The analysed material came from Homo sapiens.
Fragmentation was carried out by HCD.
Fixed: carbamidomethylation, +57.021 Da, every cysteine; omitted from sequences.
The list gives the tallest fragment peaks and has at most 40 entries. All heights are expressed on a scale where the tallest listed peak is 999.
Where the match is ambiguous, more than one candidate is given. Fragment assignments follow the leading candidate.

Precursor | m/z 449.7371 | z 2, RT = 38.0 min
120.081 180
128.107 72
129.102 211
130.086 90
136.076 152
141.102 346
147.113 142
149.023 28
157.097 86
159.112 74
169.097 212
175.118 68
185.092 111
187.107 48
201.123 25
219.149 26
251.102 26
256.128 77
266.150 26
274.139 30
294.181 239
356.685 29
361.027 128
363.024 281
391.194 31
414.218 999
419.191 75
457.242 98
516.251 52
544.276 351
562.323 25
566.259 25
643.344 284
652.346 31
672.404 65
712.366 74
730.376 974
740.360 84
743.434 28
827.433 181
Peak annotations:
147.113,y1 +K
294.181,y2 +F
457.242,y3 +Y
544.276,y4 +S
643.344,y5 +V
730.376,y6 +S
827.433,y7 +P
414.218,y7++
169.097,b2 +AP
256.128,b3 +S
129.102,y1-H2O
130.086,y1-NH3
712.366,y6-H2O
356.685,y6-H2O++
141.102,a2
157.097,internal PS-CO
159.112,internal SV-CO
185.092,internal PS
187.107,internal SV
251.102,internal SY
274.139,internal SVS
120.081,immonium F
136.076,immonium Y
Plausible peptides:
- APSVSYFK - near certain, 99%
Theoretical neutral mass: 897.4596 Da | Precursor mass error: +0.0 ppm | Intensity explained: 82% | Backbone bonds with an ion: 7 of 7 | Protein: G1/S-specific cyclin-D1 (CCND1, P24385) | Observed mass: 897.460 Da